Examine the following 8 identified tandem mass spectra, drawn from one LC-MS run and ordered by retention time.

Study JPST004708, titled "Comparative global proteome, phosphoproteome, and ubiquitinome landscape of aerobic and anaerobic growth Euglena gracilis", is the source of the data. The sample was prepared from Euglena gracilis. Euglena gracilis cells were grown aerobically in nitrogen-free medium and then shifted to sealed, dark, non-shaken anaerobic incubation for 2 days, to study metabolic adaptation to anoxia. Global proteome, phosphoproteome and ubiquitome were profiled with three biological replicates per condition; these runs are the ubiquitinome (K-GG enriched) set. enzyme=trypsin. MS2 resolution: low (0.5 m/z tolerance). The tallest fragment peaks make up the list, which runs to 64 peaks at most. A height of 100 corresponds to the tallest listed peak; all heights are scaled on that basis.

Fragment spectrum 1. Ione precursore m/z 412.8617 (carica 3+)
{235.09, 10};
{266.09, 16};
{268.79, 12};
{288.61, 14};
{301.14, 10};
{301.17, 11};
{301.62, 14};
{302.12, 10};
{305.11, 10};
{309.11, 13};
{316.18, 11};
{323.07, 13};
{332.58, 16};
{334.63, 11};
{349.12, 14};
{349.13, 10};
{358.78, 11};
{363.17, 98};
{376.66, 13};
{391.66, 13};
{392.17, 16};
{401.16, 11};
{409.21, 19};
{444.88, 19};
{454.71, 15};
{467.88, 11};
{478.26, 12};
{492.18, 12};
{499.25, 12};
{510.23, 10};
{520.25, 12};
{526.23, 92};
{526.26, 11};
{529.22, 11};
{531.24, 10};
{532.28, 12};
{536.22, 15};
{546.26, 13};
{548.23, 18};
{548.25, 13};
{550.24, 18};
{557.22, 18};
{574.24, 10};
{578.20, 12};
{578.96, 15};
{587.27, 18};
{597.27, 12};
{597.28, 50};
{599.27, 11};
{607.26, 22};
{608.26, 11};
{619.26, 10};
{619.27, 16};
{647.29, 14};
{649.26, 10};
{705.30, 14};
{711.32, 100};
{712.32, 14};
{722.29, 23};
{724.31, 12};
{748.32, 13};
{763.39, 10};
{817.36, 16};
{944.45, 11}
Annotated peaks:
y3 +TSR: 363.17
y5 +AY: 597.28
y4 or b5: 526.23
y6 or b7: 711.32
What it could be:
1. M(+15.99)GAHLNAYTSR - high, 85%
Monoisotopic mass: 1235.5717 Da
Backbone bonds with an ion: 2 of 10

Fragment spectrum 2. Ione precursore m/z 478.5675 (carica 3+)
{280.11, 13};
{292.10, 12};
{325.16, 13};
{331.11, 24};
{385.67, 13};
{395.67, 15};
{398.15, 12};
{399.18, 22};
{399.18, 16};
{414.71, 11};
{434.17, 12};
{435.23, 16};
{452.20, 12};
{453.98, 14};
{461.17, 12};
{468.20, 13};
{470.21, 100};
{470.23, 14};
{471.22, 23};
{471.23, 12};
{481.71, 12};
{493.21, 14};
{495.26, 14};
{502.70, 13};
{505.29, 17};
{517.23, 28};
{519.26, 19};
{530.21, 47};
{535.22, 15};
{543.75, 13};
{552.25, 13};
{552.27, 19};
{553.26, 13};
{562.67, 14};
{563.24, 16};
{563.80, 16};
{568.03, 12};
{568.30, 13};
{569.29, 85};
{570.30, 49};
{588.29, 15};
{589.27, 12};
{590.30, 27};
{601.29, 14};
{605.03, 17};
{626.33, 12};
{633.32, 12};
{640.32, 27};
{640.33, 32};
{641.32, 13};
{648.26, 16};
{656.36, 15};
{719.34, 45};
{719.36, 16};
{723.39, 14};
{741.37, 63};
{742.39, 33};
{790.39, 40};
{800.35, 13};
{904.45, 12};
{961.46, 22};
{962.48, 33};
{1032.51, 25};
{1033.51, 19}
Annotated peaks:
y3 +SHR: 399.18
y4 +A: 470.21
y5 +V: 569.29
y6 +A: 640.33
y7 +T: 741.37
y8 +Y: 904.45
y9 +G: 961.46
y9^2: 481.71
y10 +A: 1032.51
y10^2: 517.23
b3 +MAQ: 331.11
b6 +AAG: 530.21
y4-H2O: 452.20
y11^2 or y5-NH3: 552.25
y6 M+1: 641.32
y7 M+1: 742.39
y10 M+1: 1033.51
What it could be:
1. MAQAAGYTAVASHR - very high, 99%
Monoisotopic mass: 1432.6881 Da
Backbone bonds with an ion: 9 of 13

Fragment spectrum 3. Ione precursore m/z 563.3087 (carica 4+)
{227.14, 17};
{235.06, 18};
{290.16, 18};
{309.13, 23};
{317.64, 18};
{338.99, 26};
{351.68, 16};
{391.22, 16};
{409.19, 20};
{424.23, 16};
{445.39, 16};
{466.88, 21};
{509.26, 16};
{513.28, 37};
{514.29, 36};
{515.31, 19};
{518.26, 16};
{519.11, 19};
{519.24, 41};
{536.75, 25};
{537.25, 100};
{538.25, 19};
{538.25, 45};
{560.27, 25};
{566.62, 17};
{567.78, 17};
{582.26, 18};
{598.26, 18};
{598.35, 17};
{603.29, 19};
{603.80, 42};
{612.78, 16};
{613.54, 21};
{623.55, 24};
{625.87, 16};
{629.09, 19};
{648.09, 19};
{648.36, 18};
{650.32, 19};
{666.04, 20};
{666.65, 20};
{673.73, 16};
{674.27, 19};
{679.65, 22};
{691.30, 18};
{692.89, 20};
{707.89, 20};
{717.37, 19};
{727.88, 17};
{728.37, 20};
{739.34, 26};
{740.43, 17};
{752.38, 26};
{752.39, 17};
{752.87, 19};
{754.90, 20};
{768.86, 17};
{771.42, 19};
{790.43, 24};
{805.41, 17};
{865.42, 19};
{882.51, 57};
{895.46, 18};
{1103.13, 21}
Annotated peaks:
y4: 513.28
y7 +LQQ: 882.51
y10^2 +ADH: 603.80
b6: 537.25
b7^2 +P: 317.64
b10^2 +LAN: 466.88
b16^2: 805.41
y7-NH3: 865.42
b6-H2O: 519.24
y13^2 or y6-NH3: 752.38
b6 M+1: 538.25
What it could be:
1. HVVGGSPLANLADHLQQPLQR - very high, 99%
Monoisotopic mass: 2249.2029 Da
Backbone bonds with an ion: 7 of 20

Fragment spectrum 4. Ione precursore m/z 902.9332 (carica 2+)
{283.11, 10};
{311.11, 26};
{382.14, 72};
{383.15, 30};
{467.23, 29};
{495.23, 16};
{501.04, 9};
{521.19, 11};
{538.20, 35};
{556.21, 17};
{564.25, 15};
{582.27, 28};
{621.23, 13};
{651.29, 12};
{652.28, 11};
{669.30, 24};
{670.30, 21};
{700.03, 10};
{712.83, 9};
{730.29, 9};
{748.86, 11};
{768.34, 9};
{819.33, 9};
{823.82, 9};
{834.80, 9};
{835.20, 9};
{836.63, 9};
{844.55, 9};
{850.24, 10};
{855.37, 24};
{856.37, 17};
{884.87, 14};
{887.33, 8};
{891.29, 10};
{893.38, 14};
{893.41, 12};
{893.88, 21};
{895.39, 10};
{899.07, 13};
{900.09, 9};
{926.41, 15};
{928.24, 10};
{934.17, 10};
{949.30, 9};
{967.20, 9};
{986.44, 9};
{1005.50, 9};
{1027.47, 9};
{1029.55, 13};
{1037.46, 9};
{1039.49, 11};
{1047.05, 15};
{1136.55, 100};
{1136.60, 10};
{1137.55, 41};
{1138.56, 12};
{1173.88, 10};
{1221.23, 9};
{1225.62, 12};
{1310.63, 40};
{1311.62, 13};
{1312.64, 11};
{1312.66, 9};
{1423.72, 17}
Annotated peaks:
y7: 768.34
y8 +S: 855.37
y9 +A: 926.41
y10 +I: 1039.49
y11 +P: 1136.55
y13 +SS: 1310.63
y14 +I: 1423.72
b2 +FY: 311.11
b3 +A: 382.14
b4 +I: 495.23
b5 +S: 582.27
b6 +S: 669.30
b10: 1037.46
b5-H2O: 564.25
b6-H2O: 651.29
a2: 283.11
a4: 467.23
prec-H2O^2: 893.88
y8 M+1: 856.37
y13 M+1: 1311.62
What it could be:
1. FYAISSPIASSFSNEGK - very high, 99%
Monoisotopic mass: 1803.8679 Da
Backbone bonds with an ion: 9 of 16

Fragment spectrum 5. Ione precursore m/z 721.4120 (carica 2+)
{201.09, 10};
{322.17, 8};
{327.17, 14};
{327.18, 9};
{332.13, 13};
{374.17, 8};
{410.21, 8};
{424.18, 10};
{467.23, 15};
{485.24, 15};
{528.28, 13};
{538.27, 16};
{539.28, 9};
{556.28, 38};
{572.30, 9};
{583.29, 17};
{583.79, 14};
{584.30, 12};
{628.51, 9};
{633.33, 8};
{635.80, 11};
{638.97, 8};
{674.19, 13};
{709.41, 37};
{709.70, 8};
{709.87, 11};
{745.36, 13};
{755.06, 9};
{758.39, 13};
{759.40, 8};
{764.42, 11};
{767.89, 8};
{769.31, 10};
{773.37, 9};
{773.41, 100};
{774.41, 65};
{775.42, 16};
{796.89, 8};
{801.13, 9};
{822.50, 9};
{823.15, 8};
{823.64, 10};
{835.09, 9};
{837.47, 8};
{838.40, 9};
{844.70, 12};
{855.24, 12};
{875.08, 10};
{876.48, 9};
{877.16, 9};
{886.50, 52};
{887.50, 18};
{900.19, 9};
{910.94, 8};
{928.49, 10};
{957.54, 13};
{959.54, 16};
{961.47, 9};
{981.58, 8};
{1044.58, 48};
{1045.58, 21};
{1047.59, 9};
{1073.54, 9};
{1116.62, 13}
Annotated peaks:
y7: 773.41
y8 +I: 886.50
y9 +A: 957.54
y10 +S: 1044.58
b4: 327.17
b6 +AS: 485.24
b7 +A: 556.28
b10 +IPA: 837.47
b6-H2O: 467.23
b7-H2O: 538.27
y8 M+1: 887.50
y10 M+1: 1045.58
What it could be:
1. AALAASAIPALVM(+15.99)AR - high, 90%
Monoisotopic mass: 1440.8123 Da
Backbone bonds with an ion: 6 of 14

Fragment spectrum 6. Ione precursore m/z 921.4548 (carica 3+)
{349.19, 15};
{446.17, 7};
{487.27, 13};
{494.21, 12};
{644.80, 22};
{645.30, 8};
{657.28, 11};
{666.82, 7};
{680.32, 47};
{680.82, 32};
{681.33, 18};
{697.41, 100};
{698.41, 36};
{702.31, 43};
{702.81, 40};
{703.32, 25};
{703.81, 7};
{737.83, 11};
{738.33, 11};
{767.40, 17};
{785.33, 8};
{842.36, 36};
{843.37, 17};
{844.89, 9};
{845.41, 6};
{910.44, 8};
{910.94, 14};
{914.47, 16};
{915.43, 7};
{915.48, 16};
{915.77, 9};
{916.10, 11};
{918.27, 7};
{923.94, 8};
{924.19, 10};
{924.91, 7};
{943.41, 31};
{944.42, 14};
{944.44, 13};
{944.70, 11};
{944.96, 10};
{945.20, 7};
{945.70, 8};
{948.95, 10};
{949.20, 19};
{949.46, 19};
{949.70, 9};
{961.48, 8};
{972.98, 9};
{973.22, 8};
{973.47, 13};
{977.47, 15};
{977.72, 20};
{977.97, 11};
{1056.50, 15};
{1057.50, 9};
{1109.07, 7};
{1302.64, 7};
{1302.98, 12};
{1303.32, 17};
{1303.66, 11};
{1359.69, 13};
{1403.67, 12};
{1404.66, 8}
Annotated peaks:
y4: 494.21
y5 +Y: 657.28
y6 +Q: 785.33
y7 +G: 842.36
y8 +T: 943.41
y9 +L: 1056.50
y12 +PSY: 1403.67
y12^2: 702.31
y13^2 +A: 738.33
b6: 767.40
b7 +F: 914.47
b11^2: 644.80
b12 +A: 1359.69
b12^2: 680.32
b16^2: 910.94
b17^2 +T: 961.48
b15-H2O^2: 844.89
prec-H2O^3: 915.48
y7 M+1: 843.37
b7 M+1: 915.43
y8 M+1: 944.42
y9 M+1: 1057.50
y12 M+1: 1404.66
What it could be:
1. VDRPLWFPGGYAPSYLTGQYFGDR - high, 90%
Monoisotopic mass: 2761.3289 Da
Backbone bonds with an ion: 10 of 23

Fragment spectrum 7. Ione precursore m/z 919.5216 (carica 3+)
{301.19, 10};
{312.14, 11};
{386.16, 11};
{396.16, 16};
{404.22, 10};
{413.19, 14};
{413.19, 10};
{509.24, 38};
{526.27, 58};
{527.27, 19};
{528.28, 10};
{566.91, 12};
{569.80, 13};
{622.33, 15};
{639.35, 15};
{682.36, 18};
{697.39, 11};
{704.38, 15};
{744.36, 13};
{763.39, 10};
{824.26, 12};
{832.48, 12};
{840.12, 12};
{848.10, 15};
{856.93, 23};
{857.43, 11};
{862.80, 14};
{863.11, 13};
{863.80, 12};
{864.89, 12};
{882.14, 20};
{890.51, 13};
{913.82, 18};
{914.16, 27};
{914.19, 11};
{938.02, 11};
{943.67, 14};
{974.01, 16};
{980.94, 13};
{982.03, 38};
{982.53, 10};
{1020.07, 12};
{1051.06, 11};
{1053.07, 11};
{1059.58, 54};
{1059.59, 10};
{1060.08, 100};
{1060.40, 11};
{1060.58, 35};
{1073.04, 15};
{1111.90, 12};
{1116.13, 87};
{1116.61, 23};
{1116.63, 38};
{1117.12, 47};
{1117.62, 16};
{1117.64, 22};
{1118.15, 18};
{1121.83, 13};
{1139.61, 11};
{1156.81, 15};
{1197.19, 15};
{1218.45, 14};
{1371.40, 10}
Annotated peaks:
y6: 704.38
y7 +K: 832.48
y17^2: 938.02
y18^2 +S: 982.03
y20^2 +GV: 1060.08
y21^2 +L: 1116.13
y25^3: 863.11
b5: 413.19
b6 +I: 526.27
b7 +L: 639.35
b18^2: 856.93
b5-NH3: 396.16
b6-NH3: 509.24
b7-NH3: 622.33
b18-H2O^2: 848.10
b6 M+1: 527.27
What it could be:
1. IGANGILGVSMAVC(+57.02)RAAALVKGVPLYR - high, 90%
Monoisotopic mass: 2755.5353 Da
Backbone bonds with an ion: 9 of 26

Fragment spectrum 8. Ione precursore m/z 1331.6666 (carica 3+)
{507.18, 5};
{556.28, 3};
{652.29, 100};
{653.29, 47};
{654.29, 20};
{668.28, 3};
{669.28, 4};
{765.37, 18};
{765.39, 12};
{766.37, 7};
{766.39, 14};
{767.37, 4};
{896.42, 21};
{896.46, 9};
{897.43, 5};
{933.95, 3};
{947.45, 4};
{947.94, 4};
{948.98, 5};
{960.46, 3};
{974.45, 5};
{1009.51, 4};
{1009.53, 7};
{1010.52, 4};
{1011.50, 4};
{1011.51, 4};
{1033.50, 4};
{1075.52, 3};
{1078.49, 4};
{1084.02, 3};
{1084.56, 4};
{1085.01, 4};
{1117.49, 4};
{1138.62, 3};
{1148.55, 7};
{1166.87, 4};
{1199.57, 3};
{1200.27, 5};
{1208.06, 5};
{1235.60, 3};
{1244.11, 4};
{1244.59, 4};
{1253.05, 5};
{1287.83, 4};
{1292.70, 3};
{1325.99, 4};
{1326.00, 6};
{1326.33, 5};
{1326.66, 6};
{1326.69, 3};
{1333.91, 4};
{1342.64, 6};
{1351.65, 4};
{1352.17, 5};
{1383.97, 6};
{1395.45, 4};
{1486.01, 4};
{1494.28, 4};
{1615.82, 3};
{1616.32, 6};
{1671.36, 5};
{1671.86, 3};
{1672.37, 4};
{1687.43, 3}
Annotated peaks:
y5: 652.29
y6 +I: 765.37
y7 +M: 896.42
y8 +L: 1009.53
y10 +LL: 1235.60
y11 +G: 1292.70
b14: 1326.66
b21^2: 947.45
b23^2 +AT: 1033.50
b24^2 +T: 1084.02
b26^2 +FT: 1208.06
b35^2: 1671.36
y5 M+1: 653.29
y8 M+1: 1010.52
What it could be:
1. EM(+15.99)QSEAGAAGALHGALAAGAIATTFTASQGLLLMIPNMYK - high, 90%
Monoisotopic mass: 3991.9846 Da
Backbone bonds with an ion: 11 of 39